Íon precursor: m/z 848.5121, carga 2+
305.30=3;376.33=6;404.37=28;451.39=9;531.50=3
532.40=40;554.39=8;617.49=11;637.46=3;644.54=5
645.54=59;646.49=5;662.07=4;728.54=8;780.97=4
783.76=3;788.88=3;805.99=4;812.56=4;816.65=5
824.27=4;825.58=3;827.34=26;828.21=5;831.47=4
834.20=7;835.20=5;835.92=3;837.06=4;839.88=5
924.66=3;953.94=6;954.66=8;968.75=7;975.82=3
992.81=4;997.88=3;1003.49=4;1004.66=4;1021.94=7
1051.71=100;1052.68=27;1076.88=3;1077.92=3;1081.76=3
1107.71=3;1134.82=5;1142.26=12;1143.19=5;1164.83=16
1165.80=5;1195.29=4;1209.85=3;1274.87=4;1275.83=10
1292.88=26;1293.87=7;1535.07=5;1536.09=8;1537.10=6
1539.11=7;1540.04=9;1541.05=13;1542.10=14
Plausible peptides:
1. (tmtpro)-VQLPPEIQLAQR | 99%
Modified residues: a TMTpro tag on the N-terminus
Formula: C70[13C]7H131N19[15N]2O21
Monoisotopic mass: 1695.0004 Da
Precursor mass error: +5.5 ppm
Intensity explained: 59%
Cleavages seen: 7 of 11
Protein match: Ribosomal RNA processing protein 1 homolog A (RRP1, P56182)
Observed mass: 1695.010 Da
Order not shown by the fragments: P5-E6, L9-R12
Identified fragments: 728.54: y6 | 954.66: y8 | 1051.71: y9 | 1164.83: y10 | 1292.88: y11 | 404.37: b1 | 532.40: b2 | 645.54: b3 | 968.75: b6 | 1081.76: b7 | 1209.85: b8 | 1274.87: y11-H2O | 1275.83: y11-NH3 | 376.33: a1 | 617.49: a3 | 646.49: b3+i | 1052.68: y9+i | 1165.80: y10+i | 1293.87: y11+i

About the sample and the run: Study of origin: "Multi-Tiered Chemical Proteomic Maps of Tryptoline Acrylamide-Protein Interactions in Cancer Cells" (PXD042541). The sample derives from Homo sapiens. Sample conditions: strain: Ramos; material: cells. The enzyme used for digestion was trypsin. Ion dissociation was performed by CID. The fragment scans are low resolution (about ±0.5 m/z).